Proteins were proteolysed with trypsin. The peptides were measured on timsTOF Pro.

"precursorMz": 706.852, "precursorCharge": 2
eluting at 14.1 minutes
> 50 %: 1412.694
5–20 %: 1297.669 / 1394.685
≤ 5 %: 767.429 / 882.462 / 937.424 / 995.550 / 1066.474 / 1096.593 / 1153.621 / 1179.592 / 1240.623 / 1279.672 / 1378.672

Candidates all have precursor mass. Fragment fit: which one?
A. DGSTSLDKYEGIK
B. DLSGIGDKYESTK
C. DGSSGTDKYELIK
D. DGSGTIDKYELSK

D; DGSGTIDKYELSK. Matched b and y ions: 3 for A, 1 for B, 3 for C and 9 for D.

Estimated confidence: 99%
Peak assignments:
p: 1412.694
y12: 1297.669
y11: 1240.623
y8: 995.550
y10: 1153.621
y7: 882.462
y9: 1096.593
b10: 1066.474
y12-18: 1279.672
y6: 767.429
b9: 937.424